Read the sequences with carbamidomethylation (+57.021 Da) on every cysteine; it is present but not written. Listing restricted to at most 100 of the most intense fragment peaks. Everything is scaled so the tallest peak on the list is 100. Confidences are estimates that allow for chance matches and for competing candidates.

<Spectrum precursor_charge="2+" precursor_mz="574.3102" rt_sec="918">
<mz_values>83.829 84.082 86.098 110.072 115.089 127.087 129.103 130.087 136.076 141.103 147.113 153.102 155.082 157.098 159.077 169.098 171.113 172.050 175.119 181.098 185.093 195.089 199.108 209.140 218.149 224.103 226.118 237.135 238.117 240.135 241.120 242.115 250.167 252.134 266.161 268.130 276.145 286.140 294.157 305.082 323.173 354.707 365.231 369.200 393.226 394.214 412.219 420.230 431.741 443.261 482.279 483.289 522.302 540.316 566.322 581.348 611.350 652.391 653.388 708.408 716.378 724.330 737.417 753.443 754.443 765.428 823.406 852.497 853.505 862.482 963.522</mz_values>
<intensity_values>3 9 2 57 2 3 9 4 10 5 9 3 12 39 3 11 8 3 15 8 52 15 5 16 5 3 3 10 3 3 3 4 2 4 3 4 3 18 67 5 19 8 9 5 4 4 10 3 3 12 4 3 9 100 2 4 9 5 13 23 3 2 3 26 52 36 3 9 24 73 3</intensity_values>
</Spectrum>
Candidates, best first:
- SPTPGPAPPQAK, very strong, 99%
PTMs: none
Molecular formula: C51H82N14O16
Calculated monoisotopic mass: 1146.6033 Da
Explained intensity: 54%
Bonds covered: 9 of 11
From protein: Methyltransferase (SMACR_01942, A0A8S8ZGM6)
Protein positions: 36-47
Taxon: Sordaria macrospora
Identified fragments:
| m/z | ion |
|---|---|
| 540.316 | y5 |
| 862.482 | y9 |
| 185.093 | b2 |
| 157.098 | a2 |
| 765.428 | y8 |
| 708.408 | y7 |
| 323.173 | int. PPQ |
| 286.140 | b3 |
| 443.261 | y4 |
| 155.082 | int. PG |
| 169.098 | int. PA |
| 147.113 | y1 |
| 611.350 | y6 |
| 84.082 | Imm-K-NH3 |
| 129.103 | y1-H2O |
| 354.707 | y7²⁺ |
| 181.098 | int. PT-H2O |
| 171.113 | int. PT-CO |
| 199.108 | int. PT |
| 141.103 | int. PA-CO |
| 218.149 | y2 |
| 130.087 | y1-NH3 |
| 268.130 | b3-H2O |
| 252.134 | int. PGP |
| 226.118 | int. PQ |
| 963.522 | y10 |
| 431.741 | y9²⁺ |
| 127.087 | int. PG-CO |
Further peaks fit a co-eluting peptide: VGHVTAVIGHR, 2+, precursor 573.33. Ions: y1 175.119, b3 294.157, y3 369.200, b4 393.226, y6 652.391, y7 753.443

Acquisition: The biological source of the sample is Sordaria macrospora. The sample: genotype: wild type; medium: SWG medium. Peptides were generated by digestion with trypsin. The peptide ions were fragmented by HCD; the mass spectrometer was Q Exactive HF.